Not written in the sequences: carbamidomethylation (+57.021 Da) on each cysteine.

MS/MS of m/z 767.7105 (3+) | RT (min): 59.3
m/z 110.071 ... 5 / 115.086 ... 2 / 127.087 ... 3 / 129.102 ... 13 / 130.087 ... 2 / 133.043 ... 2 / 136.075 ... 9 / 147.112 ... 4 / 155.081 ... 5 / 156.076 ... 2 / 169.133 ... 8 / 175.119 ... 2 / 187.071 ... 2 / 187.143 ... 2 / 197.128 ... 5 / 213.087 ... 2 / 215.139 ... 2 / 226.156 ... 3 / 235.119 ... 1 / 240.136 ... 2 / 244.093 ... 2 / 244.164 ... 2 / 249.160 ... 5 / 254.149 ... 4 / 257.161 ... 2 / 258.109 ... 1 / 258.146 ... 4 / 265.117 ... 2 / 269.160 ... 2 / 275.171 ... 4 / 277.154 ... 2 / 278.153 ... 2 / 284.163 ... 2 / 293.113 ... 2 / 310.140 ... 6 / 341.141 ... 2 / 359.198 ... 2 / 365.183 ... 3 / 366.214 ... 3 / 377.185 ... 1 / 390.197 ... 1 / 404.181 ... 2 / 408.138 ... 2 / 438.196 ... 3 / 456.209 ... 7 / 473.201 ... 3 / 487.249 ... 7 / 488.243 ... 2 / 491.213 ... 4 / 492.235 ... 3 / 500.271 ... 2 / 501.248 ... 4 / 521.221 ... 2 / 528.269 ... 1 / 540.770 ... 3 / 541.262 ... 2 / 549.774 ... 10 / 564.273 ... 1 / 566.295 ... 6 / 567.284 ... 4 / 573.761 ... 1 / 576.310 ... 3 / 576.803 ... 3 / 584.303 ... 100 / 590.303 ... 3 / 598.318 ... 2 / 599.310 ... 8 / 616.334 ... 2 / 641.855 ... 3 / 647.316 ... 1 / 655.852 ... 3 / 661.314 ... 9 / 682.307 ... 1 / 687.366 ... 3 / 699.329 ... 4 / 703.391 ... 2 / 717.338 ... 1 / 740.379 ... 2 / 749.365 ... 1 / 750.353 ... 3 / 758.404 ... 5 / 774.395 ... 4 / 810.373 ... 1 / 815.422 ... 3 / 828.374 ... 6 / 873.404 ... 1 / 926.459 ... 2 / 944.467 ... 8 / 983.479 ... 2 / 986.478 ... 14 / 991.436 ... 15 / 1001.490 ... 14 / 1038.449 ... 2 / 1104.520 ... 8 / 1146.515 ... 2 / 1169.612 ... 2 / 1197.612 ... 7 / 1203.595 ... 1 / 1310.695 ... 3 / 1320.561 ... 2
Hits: {"KTEKEAAGEGPVLYEDPPDQK": "99%"}
Mods: none
Formula: C100H157N25O37
Precursor error: -3.3 ppm
Measured neutral mass: 2300.110 Da
Order not shown by the fragments: K1-E5
Fragment matches: 147.11 [y1] | 275.17 [y2] | 390.20 [y3] | 487.25 [y4] | 584.30 [y5] | 699.33 [y6] | 828.37 [y7] | 991.44 [y8] | 1104.52 [y9] | 1203.60 [y10] | 616.33 [b5] | 687.37 [b6] | 758.40 [b7] | 815.42 [b8] | 944.47 [b9] | 1001.49 [b10] | 501.25 [b10^2+] | 549.77 [b11^2+] | 1197.61 [b12] | 599.31 [b12^2+] | 1310.70 [b13] | 655.85 [b13^2+] | 129.10 [y1-H2O] | 130.09 [y1-NH3] | 257.16 [y2-H2O] | 258.15 [y2-NH3] | 566.30 [y5-H2O] | 682.31 [y6-NH3] | 598.32 [b5-H2O] | 926.46 [b9-H2O] | 983.48 [b10-H2O] | 540.77 [b11-H2O^2+] | 541.26 [b11-NH3^2+] | 590.30 [b12-H2O^2+] | 1169.61 [a12] | 127.09 [GP-CO internal] | 155.08 [GP internal] | 169.13 [PV-CO internal] | 187.07 [GE internal] | 197.13 [PV internal] | 213.09 [DP internal] | 244.09 [DQ internal] | 249.16 [LY-CO internal] | 254.15 [GPV internal] | 258.11 [AGE internal] | 265.12 [YE-CO internal] | 277.15 [LY internal] | 293.11 [YE internal] | 310.14 [DPP internal] | 408.14 [YED internal] | 438.20 [PPDQ internal] | 521.22 [LYED internal] | 136.08 [imm(Y)]

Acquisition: The analysed material came from Mus musculus. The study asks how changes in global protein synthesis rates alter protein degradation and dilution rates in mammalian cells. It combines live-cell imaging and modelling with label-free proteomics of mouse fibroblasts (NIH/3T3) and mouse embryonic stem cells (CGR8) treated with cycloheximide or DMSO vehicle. Cleaved with trypsin. Mass spectrometer Orbitrap Exploris 480, fragmentation HCD.